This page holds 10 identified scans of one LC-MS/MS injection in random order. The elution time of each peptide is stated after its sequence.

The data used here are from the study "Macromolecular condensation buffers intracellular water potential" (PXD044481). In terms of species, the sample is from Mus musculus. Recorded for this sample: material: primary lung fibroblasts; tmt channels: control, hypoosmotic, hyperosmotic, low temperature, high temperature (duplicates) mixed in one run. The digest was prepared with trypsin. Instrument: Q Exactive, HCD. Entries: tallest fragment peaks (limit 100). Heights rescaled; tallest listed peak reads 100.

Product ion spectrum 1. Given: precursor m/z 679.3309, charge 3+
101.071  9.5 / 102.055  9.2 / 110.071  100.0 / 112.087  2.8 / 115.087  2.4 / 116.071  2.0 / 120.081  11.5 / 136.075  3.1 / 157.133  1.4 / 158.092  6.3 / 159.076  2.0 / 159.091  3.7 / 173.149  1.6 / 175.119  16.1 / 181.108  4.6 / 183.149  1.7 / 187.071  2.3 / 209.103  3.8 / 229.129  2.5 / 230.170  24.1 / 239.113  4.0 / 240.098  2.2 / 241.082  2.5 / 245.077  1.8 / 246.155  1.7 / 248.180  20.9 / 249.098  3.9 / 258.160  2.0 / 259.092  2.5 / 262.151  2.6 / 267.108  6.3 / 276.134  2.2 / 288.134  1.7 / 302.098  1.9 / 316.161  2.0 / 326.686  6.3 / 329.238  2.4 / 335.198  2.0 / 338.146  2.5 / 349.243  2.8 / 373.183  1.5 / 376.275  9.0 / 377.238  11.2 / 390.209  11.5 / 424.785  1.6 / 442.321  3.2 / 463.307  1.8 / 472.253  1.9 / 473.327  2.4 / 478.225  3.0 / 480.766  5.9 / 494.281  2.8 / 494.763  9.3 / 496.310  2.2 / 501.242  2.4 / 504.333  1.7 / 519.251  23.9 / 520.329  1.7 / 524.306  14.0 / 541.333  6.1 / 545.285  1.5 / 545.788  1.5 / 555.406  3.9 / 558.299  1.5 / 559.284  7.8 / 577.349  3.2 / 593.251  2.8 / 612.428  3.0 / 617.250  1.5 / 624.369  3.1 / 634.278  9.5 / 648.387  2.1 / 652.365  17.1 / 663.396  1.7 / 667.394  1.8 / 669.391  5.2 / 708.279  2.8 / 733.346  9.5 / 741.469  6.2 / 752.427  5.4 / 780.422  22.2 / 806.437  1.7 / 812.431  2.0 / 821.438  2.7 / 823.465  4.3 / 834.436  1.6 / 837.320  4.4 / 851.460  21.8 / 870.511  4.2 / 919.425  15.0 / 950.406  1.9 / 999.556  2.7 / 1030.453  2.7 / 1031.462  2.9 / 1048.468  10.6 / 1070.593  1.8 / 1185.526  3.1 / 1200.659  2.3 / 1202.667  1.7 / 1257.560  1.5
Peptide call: (+229.16)-FFQQAHEWVDEGSAR, probability 99%
Peak identities:
- imm(Q), 101.07
- imm(E), 102.06
- imm(H), 110.07
- imm(R-NH3), 112.09
- imm(F), 120.08
- y1-NH3, 158.09
- internal-SA, 159.08
- imm(W), 159.09
- y1, 175.12
- internal-AH-CO, 181.11
- internal-EG, 187.07
- internal-AH, 209.10
- y2-NH3, 229.13
- intact tag, 230.17
- internal-HE-CO, 239.11
- internal-DE, 245.08
- y2, 246.16
- internal-HE-H2O, 249.10
- internal-HE, 267.11
- internal-FQ, 276.13
- internal-DEG, 302.10
- y3-NH3, 316.16
- internal-AHE, 338.15
- a1, 349.24
- y4-NH3, 373.18
- b1, 377.24
- y4, 390.21
- b6^2, 494.76
- a2, 496.31
- y5-H2O, 501.24
- y5, 519.25
- b2, 524.31
- b7^2, 559.28
- y6-NH3, 617.25
- a3, 624.37
- y6, 634.28
- b3, 652.37
- y7, 733.35
- a4, 752.43
- b4, 780.42
- a5, 823.47
- b5-NH3, 834.44
- b5, 851.46
- y8, 919.43
- y9-H2O, 1030.45
- y9-H2O+i, 1031.46
- y9, 1048.47
- y10, 1185.53
RT: 112.3 min

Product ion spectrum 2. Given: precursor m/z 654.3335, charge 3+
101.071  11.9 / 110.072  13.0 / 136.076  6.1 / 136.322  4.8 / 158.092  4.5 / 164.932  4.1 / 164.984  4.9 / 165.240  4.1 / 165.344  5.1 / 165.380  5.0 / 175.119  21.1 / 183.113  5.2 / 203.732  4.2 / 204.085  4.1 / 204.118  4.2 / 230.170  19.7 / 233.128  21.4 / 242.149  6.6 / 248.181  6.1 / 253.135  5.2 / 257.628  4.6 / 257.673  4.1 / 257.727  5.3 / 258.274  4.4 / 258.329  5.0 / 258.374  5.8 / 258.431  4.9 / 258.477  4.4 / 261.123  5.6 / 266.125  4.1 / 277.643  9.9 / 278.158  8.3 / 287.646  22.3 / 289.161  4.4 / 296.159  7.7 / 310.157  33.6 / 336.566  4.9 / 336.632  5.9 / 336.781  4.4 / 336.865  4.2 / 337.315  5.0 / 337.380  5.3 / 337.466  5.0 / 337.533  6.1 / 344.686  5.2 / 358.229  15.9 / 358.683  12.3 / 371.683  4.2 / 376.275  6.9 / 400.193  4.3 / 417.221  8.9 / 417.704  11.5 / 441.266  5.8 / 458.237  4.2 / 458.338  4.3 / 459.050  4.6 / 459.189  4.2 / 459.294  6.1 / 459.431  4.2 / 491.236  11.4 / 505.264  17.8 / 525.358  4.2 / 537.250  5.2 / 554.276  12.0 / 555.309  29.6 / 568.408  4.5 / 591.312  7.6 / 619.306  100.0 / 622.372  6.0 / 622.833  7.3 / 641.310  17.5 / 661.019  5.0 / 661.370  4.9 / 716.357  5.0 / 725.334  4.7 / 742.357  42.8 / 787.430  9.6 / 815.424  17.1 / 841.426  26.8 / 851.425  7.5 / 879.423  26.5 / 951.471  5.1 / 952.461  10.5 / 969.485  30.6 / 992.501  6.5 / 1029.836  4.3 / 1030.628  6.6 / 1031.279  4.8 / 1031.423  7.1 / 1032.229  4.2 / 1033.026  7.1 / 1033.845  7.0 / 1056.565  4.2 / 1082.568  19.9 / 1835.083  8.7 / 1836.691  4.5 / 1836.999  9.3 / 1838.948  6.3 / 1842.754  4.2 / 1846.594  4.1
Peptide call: (+229.16)-QM(+15.99)NPYIQVTSHQNR, probability 99%
Peak identities:
- imm(Q), 101.07
- imm(H), 110.07
- imm(Y), 136.08
- y1-NH3, 158.09
- y1, 175.12
- intact tag, 230.17
- internal-PY-CO, 233.13
- internal-IQ, 242.15
- internal-PY, 261.12
- internal-HQ, 266.13
- y4^2, 277.64
- y2, 289.16
- b1, 358.23
- y6^2, 371.68
- y3-NH3, 400.19
- y3, 417.22
- b2-CH4SO, 441.27
- b2, 505.26
- y4-NH3, 537.25
- y4, 554.28
- b3-CH4SO, 555.31
- a3, 591.31
- b3, 619.31
- y5, 641.31
- b4, 716.36
- y6-NH3, 725.33
- y6, 742.36
- b5-CH4SO, 815.42
- y7, 841.43
- a5, 851.43
- b5, 879.42
- y8-H2O, 951.47
- y8-NH3, 952.46
- y8, 969.49
- b6, 992.50
- b7-CH4SO, 1056.57
- y9, 1082.57
RT: 55.8 min

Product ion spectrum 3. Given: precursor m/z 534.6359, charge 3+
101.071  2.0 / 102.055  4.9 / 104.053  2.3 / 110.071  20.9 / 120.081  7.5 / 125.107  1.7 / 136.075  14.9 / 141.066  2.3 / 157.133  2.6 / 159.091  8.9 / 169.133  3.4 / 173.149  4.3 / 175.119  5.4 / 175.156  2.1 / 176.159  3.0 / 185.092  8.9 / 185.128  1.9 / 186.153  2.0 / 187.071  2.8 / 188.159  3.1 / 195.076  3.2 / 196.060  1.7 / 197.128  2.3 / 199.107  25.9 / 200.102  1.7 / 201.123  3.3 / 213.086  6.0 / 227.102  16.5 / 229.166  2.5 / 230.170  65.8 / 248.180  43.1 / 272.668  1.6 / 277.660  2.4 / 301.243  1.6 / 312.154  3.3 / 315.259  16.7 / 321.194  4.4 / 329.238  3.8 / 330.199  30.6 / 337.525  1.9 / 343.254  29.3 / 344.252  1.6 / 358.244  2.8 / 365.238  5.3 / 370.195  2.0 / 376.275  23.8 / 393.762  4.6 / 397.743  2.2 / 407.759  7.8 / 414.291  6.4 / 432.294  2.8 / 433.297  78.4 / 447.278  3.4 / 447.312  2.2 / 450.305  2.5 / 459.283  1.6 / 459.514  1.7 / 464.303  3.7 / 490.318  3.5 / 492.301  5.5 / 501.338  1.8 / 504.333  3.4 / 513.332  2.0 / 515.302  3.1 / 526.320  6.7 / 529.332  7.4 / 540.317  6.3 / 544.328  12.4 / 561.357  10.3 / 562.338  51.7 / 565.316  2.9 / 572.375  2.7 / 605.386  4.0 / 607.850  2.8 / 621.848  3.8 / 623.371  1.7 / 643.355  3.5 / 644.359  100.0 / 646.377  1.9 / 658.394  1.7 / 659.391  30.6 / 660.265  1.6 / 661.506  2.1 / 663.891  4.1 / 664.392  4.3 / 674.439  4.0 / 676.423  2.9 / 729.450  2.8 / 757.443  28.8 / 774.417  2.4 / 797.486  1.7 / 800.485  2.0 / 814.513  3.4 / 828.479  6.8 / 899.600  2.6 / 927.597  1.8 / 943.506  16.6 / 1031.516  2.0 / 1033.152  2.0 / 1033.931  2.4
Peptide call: (+229.16)-IWDLADPEGK(+229.16), probability 99%
Peak identities:
- imm(E), 102.06
- internal-LA-CO, 157.13
- imm(W), 159.09
- internal-DP-CO, 185.09
- internal-LA, 185.13
- internal-AD, 187.07
- internal-PE-CO, 199.11
- internal-DP, 213.09
- internal-PE, 227.10
- intact tag, 230.17
- y3-H2O^2, 272.67
- a1, 315.26
- y4-H2O^2, 321.19
- y4^2, 330.20
- b1, 343.25
- y1, 376.28
- y2, 433.30
- a2, 501.34
- b2, 529.33
- y3-H2O, 544.33
- y3, 562.34
- b3, 644.36
- y4, 659.39
- a4, 729.45
- b4, 757.44
- y5, 774.42
- a5, 800.49
- b5, 828.48
- b6, 943.51
RT: 135.0 min

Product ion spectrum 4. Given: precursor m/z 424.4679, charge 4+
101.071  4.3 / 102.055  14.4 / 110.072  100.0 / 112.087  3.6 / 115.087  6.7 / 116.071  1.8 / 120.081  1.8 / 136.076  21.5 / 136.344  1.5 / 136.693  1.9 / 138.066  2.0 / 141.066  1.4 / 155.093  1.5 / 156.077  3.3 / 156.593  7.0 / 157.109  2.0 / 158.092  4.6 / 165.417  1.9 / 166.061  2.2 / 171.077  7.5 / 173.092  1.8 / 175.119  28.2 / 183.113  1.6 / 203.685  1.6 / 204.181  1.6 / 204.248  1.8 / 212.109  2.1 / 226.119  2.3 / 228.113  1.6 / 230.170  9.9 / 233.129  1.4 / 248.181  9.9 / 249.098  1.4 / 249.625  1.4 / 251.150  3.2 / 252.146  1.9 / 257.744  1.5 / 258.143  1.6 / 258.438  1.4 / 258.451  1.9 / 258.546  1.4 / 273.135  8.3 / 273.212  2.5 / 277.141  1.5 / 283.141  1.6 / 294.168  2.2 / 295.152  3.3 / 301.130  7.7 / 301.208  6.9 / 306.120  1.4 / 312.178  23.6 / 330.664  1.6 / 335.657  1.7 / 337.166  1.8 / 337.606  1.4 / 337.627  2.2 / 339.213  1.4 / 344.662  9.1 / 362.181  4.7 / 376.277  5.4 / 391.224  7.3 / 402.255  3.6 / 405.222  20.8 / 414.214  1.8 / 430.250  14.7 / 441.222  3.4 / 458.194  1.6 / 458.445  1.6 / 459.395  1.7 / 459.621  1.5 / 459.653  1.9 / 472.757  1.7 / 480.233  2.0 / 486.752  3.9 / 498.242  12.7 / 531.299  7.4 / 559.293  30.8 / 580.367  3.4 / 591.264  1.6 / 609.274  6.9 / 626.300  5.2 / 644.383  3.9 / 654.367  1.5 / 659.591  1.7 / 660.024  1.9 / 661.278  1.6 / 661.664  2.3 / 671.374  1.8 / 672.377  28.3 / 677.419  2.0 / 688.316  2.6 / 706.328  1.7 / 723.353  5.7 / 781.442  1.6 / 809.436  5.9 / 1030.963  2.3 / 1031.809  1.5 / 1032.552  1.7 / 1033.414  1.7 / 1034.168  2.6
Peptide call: (+229.16)-AEELHYPQGEHR, probability 99%
Peak identities:
- imm(Q), 101.07
- imm(E), 102.06
- imm(H), 110.07
- imm(R-NH3), 112.09
- imm(Y), 136.08
- y2^2, 156.59
- y1-H2O, 157.11
- y1-NH3, 158.09
- y1, 175.12
- y3-H2O^2, 212.11
- internal-PQ, 226.12
- intact tag, 230.17
- y4^2, 249.63
- internal-LH, 251.15
- internal-HY-CO, 273.14
- a1, 273.21
- internal-PQG, 283.14
- y2-H2O, 294.17
- y2-NH3, 295.15
- internal-HY, 301.13
- b1, 301.21
- y2, 312.18
- y6^2, 362.18
- a2, 402.26
- b5^2, 405.22
- internal-LHY, 414.21
- b2, 430.25
- y3, 441.22
- y4-H2O, 480.23
- b6^2, 486.75
- y4, 498.24
- a3, 531.30
- b3, 559.29
- y5-NH3, 609.27
- y5, 626.30
- a4, 644.38
- b4-H2O, 654.37
- b4, 672.38
- y6-NH3, 706.33
- y6, 723.35
- a5, 781.44
- b5, 809.44
RT: 45.2 min

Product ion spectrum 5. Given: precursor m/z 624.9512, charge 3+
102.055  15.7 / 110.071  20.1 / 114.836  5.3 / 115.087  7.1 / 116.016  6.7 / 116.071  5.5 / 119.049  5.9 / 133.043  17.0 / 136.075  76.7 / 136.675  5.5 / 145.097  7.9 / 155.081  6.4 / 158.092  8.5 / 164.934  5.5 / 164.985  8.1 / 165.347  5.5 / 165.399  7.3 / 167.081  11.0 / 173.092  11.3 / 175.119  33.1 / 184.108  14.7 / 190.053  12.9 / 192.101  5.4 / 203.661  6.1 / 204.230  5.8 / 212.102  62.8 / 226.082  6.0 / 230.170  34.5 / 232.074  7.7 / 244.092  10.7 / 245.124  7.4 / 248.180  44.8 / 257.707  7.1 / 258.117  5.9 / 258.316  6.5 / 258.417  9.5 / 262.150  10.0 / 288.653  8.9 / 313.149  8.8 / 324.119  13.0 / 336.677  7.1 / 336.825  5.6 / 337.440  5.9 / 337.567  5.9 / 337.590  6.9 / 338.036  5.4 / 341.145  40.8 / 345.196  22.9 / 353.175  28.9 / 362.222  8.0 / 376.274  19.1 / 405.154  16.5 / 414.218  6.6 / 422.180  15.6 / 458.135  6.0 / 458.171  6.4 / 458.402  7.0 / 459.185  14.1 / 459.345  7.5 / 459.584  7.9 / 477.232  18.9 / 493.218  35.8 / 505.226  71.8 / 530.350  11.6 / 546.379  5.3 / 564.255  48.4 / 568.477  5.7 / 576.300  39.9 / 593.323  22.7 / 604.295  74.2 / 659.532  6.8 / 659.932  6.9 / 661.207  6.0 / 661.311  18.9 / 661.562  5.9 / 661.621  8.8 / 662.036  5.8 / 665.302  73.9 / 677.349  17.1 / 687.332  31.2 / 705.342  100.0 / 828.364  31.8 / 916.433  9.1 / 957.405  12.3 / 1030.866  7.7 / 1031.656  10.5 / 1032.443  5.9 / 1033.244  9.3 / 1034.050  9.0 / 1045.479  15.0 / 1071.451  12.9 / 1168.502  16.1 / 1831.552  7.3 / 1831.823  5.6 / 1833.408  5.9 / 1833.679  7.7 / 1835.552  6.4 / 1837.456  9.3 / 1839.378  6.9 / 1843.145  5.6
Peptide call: (+229.16)-DC(+57.02)VTPNEYTAAC(+57.02)SR, probability 99%
Peak identities:
- imm(E), 102.06
- imm(C(cam)), 133.04
- imm(Y), 136.08
- internal-TA-CO, 145.10
- internal-TA-H2O, 155.08
- y1-NH3, 158.09
- internal-TA, 173.09
- y1, 175.12
- internal-PN-CO, 184.11
- internal-PN, 212.10
- internal-NE-H2O, 226.08
- intact tag, 230.17
- internal-AC(+57.02), 232.07
- internal-NE, 244.09
- y2-NH3, 245.12
- y2, 262.15
- internal-TPN, 313.15
- internal-PNE, 341.15
- b1, 345.20
- y3-NH3, 405.15
- y3, 422.18
- a2, 477.23
- y4, 493.22
- b2, 505.23
- y5, 564.26
- a3, 576.30
- b3, 604.30
- y6, 665.30
- a4, 677.35
- b4-H2O, 687.33
- b4, 705.34
- y7, 828.36
- b6, 916.43
- y8, 957.41
- b7, 1045.48
- y9, 1071.45
- y10, 1168.50
RT: 57.6 min

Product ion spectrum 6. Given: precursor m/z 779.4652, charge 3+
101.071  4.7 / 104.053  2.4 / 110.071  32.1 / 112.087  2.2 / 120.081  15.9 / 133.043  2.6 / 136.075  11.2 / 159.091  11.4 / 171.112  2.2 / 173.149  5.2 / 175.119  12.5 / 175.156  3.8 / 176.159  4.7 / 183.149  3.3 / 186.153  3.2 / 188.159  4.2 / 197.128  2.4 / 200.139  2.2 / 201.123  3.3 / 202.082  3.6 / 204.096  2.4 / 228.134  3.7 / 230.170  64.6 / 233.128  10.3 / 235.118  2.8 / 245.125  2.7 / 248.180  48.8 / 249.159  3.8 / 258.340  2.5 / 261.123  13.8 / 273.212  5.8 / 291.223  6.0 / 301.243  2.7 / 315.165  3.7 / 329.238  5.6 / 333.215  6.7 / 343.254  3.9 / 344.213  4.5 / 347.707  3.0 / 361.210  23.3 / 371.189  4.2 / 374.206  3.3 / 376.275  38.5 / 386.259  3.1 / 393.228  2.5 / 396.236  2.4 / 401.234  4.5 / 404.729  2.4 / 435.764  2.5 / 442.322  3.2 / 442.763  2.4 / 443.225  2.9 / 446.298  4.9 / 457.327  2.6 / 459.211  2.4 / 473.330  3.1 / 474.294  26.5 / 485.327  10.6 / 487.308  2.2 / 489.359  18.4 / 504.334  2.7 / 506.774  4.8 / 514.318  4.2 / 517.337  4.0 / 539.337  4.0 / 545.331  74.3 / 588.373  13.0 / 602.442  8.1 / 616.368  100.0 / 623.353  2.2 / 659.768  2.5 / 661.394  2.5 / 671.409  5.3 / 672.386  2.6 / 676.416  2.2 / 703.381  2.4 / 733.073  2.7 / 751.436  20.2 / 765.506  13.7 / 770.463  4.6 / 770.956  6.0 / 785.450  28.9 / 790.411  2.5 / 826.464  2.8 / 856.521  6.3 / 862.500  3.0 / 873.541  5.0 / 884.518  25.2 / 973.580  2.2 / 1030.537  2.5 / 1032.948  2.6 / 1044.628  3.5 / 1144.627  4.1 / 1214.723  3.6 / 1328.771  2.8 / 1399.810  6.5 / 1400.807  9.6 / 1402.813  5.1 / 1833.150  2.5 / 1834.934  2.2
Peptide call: (+229.16)-VGVWNVPYISNIYLIK(+229.16), probability 99%
Peak identities:
- imm(Y), 136.08
- imm(W), 159.09
- intact tag, 230.17
- a1, 301.24
- internal-ISN, 315.17
- b1, 329.24
- internal-PYI, 374.21
- y1, 376.28
- b2, 386.26
- b3, 485.33
- y2, 489.36
- y3, 602.44
- b4, 671.41
- y4, 765.51
- b5, 785.45
- a6, 856.52
- b6, 884.52
- b8, 1144.63
RT: 148.2 min

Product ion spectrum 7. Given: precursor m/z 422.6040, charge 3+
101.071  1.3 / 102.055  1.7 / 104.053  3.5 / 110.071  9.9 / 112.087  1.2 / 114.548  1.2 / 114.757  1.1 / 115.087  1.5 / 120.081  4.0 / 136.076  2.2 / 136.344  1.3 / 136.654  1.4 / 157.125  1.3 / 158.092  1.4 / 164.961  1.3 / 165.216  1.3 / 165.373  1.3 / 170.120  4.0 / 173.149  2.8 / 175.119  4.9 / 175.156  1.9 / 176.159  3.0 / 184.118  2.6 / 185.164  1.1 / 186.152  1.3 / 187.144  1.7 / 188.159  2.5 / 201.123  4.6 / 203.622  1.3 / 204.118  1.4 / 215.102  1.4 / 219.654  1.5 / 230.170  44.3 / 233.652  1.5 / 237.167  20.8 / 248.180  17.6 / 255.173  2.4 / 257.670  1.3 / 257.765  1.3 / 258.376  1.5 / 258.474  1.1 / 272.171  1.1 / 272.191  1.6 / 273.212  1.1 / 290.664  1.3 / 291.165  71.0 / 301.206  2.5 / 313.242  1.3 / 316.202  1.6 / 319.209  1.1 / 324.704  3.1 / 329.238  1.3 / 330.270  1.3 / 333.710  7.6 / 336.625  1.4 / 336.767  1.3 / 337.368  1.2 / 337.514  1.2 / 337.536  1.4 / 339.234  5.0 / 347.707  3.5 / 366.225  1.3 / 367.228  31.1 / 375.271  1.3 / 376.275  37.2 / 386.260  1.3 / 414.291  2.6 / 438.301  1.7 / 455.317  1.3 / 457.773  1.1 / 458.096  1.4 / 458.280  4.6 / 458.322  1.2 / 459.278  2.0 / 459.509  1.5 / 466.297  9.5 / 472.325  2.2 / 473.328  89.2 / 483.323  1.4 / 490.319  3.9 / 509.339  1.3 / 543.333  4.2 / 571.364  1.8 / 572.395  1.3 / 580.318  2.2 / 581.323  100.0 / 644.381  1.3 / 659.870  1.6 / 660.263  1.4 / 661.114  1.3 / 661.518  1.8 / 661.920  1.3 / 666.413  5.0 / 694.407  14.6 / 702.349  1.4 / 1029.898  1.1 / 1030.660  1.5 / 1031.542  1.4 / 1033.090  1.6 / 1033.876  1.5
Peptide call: (+229.16)-HVDIVPK(+229.16), probability 99%
Peak identities:
- imm(H), 110.07
- b1^2, 184.12
- internal-VD, 215.10
- intact tag, 230.17
- b2^2, 233.65
- y2^2, 237.17
- b3^2, 291.17
- a1, 339.23
- b4^2, 347.71
- b1, 367.23
- y1, 376.28
- a2, 438.30
- y2-H2O, 455.32
- b2, 466.30
- y2, 473.33
- y3, 572.40
- b3, 581.32
- a4, 666.41
- b4, 694.41
RT: 72.3 min

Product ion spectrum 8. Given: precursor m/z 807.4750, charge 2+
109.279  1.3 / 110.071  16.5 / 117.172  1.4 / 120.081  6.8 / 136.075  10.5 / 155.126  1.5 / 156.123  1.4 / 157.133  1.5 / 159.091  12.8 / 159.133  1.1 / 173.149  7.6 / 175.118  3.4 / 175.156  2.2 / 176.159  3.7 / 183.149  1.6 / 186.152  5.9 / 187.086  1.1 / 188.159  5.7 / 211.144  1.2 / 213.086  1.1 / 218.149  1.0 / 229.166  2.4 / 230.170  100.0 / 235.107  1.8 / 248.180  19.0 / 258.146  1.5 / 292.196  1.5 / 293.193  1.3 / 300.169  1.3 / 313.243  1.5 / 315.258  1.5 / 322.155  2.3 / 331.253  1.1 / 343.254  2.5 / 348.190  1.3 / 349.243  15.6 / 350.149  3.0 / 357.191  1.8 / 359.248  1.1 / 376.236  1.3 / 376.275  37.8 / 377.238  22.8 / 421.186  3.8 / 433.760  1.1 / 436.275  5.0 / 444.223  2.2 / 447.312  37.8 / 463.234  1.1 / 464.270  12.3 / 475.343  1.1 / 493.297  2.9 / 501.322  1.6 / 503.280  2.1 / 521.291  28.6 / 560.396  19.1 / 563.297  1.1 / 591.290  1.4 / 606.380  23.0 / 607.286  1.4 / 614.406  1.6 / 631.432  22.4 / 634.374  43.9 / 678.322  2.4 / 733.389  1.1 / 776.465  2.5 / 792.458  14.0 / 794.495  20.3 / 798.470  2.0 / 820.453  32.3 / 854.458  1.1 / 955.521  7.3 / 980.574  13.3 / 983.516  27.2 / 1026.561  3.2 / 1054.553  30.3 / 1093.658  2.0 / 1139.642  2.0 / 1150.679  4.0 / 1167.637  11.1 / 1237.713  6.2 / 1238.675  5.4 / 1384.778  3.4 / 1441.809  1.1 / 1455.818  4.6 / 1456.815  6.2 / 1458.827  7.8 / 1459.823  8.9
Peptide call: (+229.16)-FSGLWYAIAK(+229.16), probability 99%
Peak identities:
- imm(F), 120.08
- imm(Y), 136.08
- imm(W), 159.09
- intact tag, 230.17
- internal-YA, 235.11
- internal-SGL, 258.15
- internal-LW, 300.17
- internal-WY-CO, 322.16
- internal-YAI, 348.19
- a1, 349.24
- internal-WY, 350.15
- internal-GLW, 357.19
- y1-NH3, 359.25
- y1, 376.28
- b1, 377.24
- internal-WYA, 421.19
- a2, 436.28
- internal-SGLW, 444.22
- y2, 447.31
- internal-LWY, 463.23
- b2, 464.27
- a3, 493.30
- b3-H2O, 503.28
- b3, 521.29
- y3, 560.40
- a4, 606.38
- y4-NH3, 614.41
- y4, 631.43
- b4, 634.37
- a5, 792.46
- y5, 794.50
- prec-H2O^2, 798.47
- b5, 820.45
- a6, 955.52
- y6, 980.57
- b6, 983.52
- a7, 1026.56
- b7, 1054.55
- y7, 1093.66
- a8, 1139.64
- y8, 1150.68
- b8, 1167.64
- y9, 1237.71
- b9, 1238.68
RT: 145.6 min

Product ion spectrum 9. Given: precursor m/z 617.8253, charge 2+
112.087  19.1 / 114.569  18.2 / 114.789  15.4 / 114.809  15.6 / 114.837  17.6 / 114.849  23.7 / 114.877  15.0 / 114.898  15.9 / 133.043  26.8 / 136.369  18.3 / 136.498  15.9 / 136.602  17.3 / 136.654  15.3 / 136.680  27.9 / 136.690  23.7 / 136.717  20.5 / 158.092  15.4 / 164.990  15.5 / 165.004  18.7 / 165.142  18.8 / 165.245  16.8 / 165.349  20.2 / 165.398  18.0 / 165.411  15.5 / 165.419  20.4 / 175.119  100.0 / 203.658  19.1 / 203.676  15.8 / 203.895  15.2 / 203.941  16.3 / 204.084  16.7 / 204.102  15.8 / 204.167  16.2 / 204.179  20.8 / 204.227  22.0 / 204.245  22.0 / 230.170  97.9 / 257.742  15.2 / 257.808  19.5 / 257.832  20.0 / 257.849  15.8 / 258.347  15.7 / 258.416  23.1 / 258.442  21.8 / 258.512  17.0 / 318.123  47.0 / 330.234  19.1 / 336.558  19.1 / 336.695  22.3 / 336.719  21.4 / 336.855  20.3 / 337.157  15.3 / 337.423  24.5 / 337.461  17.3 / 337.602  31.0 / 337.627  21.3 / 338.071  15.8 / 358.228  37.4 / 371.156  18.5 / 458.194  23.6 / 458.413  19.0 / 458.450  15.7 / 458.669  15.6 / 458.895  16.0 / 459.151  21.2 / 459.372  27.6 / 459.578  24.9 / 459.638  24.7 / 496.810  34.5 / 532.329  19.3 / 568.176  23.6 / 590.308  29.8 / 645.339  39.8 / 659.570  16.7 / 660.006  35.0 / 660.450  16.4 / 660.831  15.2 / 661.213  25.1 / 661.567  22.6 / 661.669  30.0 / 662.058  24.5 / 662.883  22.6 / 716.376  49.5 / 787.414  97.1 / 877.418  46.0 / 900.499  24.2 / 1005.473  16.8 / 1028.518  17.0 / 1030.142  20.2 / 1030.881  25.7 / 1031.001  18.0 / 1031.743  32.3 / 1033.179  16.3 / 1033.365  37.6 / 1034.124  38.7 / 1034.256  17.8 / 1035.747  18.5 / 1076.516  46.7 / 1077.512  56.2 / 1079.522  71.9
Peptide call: (+229.16)-QGTEAAIC(+57.02)R, probability 98%
Peak identities:
- imm(R-NH3), 112.09
- imm(C(cam)), 133.04
- y1-NH3, 158.09
- y1, 175.12
- intact tag, 230.17
- y2-NH3, 318.12
- a1, 330.23
- b1, 358.23
- y5, 590.31
- b4, 645.34
- b5, 716.38
- b6, 787.41
- y8, 877.42
- b7, 900.50
RT: 37.4 min

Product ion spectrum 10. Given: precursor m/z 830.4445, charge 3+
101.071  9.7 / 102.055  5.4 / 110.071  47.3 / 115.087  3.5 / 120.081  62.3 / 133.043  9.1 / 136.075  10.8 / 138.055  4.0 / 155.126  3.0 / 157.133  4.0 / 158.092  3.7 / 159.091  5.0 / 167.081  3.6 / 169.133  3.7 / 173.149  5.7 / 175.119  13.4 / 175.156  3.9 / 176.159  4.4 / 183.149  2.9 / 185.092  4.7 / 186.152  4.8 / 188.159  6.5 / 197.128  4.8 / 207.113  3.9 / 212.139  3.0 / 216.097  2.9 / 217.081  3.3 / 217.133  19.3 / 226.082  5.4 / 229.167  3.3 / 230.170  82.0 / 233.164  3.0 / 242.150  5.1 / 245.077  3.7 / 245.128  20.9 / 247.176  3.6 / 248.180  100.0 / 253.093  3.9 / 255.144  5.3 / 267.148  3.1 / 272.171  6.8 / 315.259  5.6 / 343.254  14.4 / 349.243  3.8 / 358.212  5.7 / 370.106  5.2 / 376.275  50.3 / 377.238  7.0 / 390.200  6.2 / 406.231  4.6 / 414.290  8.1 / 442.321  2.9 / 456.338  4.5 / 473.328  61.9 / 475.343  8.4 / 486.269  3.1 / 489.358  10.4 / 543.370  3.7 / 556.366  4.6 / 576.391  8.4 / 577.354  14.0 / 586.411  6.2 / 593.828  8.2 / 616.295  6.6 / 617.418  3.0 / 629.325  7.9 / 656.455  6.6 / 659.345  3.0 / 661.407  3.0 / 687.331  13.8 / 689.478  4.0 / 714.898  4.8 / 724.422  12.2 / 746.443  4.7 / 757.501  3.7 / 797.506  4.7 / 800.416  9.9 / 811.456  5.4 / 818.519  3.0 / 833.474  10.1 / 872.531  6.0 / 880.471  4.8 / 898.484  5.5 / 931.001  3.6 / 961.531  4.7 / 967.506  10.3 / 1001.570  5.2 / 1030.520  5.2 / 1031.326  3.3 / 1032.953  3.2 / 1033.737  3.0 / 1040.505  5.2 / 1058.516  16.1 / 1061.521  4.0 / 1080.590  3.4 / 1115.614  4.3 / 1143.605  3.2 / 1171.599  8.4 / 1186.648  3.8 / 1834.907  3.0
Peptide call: (+229.16)-LAYFSSC(+57.02)IPFLQSC(+57.02)LPK(+229.16), probability 99%
Peak identities:
- imm(Q), 101.07
- imm(F), 120.08
- imm(C(cam)), 133.04
- imm(Y), 136.08
- intact tag, 230.17
- a1, 315.26
- b1, 343.25
- internal-IPF, 358.21
- y1, 376.28
- b2, 414.29
- y2, 473.33
- internal-PFLQ, 486.27
- b3, 577.35
- y3, 586.41
- b4, 724.42
- y4, 746.44
- b5, 811.46
- y5, 833.47
- b6-H2O, 880.47
- b6, 898.48
- y6, 961.53
- a7, 1030.52
- b7-H2O, 1040.51
- b7, 1058.52
- a8, 1143.61
- b8, 1171.60
RT: 147.0 min